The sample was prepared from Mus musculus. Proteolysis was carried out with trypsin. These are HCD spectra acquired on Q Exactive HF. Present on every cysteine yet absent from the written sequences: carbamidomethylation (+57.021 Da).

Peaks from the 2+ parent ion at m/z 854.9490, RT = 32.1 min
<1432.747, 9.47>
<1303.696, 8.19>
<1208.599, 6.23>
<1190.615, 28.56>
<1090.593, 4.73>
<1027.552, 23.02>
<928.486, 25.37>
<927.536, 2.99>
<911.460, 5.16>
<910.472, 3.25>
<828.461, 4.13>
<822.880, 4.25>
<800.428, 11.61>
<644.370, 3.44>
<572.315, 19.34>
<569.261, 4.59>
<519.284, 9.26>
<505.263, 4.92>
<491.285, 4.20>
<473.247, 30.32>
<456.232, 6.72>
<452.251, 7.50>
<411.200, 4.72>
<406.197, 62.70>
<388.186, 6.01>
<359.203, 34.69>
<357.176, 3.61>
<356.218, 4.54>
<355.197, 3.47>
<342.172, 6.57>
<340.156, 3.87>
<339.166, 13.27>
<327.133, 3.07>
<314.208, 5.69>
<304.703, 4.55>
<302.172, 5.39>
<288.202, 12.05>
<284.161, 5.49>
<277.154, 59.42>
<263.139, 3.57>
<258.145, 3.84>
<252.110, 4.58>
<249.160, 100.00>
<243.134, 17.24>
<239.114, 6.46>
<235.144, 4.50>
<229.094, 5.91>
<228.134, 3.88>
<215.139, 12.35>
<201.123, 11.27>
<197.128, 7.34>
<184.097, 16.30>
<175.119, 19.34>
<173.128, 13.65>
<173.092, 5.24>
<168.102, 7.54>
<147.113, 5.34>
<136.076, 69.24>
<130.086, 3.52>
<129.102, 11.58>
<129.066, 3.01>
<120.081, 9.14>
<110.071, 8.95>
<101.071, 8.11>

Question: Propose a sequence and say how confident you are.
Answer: YIEIYVQK(+100.02)VNPSR
ID confidence: 0.99

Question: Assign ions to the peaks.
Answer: 249.160 a2; 136.076 immonium Y; 406.197 b3; 277.154 b2; 359.203 y3; 473.247 y4; 1190.615 y9; 928.486 y7; 1027.552 y8; 175.119 y1; 572.315 y5; 243.134 int. IE; 215.139 int. IE-CO; 800.428 y6; 1432.747 y11; 519.284 b4; 1303.696 y10; 101.071 immonium Q; 456.232 y7-NH3(2+); 342.172 y3-NH3; 388.186 b3-H2O; 911.460 y7-NH3; 505.263 int. EIYV; 356.218 int. IEI; 235.144 int. YV-CO; 491.285 a4; 228.134 int. VQ; 357.176 int. QK(+100.02); 263.139 int. YV; 910.472 y7-H2O

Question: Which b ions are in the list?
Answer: b2, b3 and b4.

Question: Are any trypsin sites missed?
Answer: It has none.

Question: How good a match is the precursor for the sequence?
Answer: With a calculated m/z of 854.9489, the error comes to +0.2 ppm.

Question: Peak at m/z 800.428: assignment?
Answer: Ion y6 is the peak at m/z 800.428: the last 6 residues (KVNPSR), charge 1+.